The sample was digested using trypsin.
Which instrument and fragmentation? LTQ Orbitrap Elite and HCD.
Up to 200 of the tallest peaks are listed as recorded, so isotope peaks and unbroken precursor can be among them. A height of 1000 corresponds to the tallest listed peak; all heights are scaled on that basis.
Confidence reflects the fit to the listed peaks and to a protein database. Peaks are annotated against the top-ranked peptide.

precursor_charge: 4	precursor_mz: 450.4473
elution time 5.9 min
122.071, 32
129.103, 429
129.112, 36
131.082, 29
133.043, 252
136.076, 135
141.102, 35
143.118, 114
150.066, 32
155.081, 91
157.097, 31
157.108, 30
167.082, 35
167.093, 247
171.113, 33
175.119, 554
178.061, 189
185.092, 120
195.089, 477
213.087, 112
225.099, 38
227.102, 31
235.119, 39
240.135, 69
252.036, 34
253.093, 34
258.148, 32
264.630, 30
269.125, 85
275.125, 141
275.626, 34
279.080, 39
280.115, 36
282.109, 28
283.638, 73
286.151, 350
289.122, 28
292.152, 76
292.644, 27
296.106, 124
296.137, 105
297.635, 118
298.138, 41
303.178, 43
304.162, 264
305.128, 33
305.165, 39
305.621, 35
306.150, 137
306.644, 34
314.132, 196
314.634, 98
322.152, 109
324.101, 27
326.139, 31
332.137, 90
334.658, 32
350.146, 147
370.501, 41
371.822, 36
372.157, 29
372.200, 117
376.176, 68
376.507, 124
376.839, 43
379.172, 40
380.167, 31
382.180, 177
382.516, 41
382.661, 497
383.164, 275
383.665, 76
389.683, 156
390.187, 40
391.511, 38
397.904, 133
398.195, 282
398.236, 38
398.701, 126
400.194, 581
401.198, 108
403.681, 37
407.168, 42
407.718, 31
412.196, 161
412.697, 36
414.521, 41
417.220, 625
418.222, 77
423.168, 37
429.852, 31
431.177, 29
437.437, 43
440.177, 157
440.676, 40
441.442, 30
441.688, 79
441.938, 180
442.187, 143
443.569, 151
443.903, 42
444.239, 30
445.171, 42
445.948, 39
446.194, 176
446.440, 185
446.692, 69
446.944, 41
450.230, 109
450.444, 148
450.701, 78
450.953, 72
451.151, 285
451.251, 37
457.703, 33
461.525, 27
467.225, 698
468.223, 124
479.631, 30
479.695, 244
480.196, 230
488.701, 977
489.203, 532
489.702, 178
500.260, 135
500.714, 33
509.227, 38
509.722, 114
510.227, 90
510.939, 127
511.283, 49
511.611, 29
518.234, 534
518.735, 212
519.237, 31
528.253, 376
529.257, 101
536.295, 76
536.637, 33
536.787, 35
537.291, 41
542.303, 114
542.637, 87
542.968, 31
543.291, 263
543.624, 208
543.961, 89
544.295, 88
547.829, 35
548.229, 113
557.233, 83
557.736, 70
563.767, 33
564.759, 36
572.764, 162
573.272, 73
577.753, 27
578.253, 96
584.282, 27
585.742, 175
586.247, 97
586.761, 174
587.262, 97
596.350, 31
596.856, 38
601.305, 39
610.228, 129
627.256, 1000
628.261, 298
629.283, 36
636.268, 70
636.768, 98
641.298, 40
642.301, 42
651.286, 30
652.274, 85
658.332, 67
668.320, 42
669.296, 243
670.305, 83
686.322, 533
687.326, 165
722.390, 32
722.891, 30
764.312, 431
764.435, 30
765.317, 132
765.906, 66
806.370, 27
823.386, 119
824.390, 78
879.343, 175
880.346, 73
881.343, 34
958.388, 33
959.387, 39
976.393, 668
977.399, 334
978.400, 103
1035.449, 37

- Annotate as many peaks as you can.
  {"175.119": "y1+", "304.162": "y2+", "467.225": "y3+", "627.256": "y4+", "314.132": "y4++", "764.312": "y5+", "382.661": "y5++", "879.343": "y6+", "440.177": "y6++", "976.393": "y7+", "488.701": "y7++", "326.139": "y7+++", "557.233": "y8++", "371.822": "y8+++", "585.742": "y9++", "636.268": "y10++", "548.229": "y13+++", "286.151": "b2+", "400.194": "b3+", "528.253": "b4+", "264.630": "b4++", "686.322": "b6+", "823.386": "b7+", "412.196": "b7++", "518.234": "b9++", "586.761": "b10++", "391.511": "b10+++", "157.108": "y1-H2O+", "610.228": "y4-NH3+", "305.128": "y4-H2O++", "305.621": "y4-NH3++", "958.388": "y7-H2O+", "479.695": "y7-H2O++", "269.125": "b2-NH3+", "382.180": "b3-H2O+", "306.150": "b5-H2O++", "306.644": "b5-NH3++", "669.296": "b6-NH3+", "334.658": "b6-H2O++", "403.681": "b7-NH3++", "509.227": "b9-H2O++", "509.722": "b9-NH3++", "577.753": "b10-H2O++", "578.253": "b10-NH3++", "129.112": "a1+", "372.200": "a3+", "500.260": "a4+", "658.332": "a6+", "445.948": "precursor-H2O++++", "446.194": "precursor-NH3++++", "450.444": "precursor++++", "167.093": "int(GH-CO)", "185.092": "int(PD-CO)", "195.089": "int(GH)", "213.087": "int(PD)", "225.099": "int(DH-CO)", "235.119": "int(HP)", "253.093": "int(DH)", "296.106": "int(C(+57.02)Y-CO)", "296.137": "int(TGH)", "324.101": "int(C(+57.02)Y)", "350.146": "int(HPD)", "407.168": "int(GHPD)", "133.043": "C(cam) immonium", "136.076": "Y immonium", "305.165": "y2+ iso1", "314.634": "y4++ iso1", "372.157": "y8+++ iso1", "383.164": "y5++ iso1", "383.665": "y5++ iso2", "401.198": "b3+ iso1", "412.697": "b7++ iso1", "440.676": "y6++ iso1", "446.440": "precursor-NH3++++ iso1", "446.692": "precursor-NH3++++ iso2", "446.944": "precursor-NH3++++ iso3", "480.196": "y7-H2O++ iso1", "489.203": "y7++ iso1", "489.702": "y7++ iso2", "510.227": "b9-NH3++ iso1", "518.735": "b9++ iso1", "519.237": "b9++ iso2", "529.257": "b4+ iso1", "557.736": "y8++ iso1", "586.247": "y9++ iso1", "587.262": "b10++ iso1", "628.261": "y4+ iso1", "636.768": "y10++ iso1", "670.305": "b6-NH3+ iso1", "687.326": "b6+ iso1", "765.317": "y5+ iso1", "824.390": "b7+ iso1", "880.346": "y6+ iso1", "881.343": "y6+ iso2", "959.387": "y7-H2O+ iso1", "977.399": "y7+ iso1", "978.400": "y7+ iso2"}

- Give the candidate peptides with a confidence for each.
  - RENQTGHPDHC(+57.02)YER (prob. 0.99)

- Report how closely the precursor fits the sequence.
  Expected m/z 450.4473; deviation 0.0 ppm.

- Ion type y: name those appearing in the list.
  y1, y2, y3, y4, y5, y6, y7, y8, y9, y10 and y13.

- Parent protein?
  Tudor domain-containing protein 3 (Tdrd3, Q91W18), residues 536 to 549.

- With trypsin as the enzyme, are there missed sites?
  1, after R1.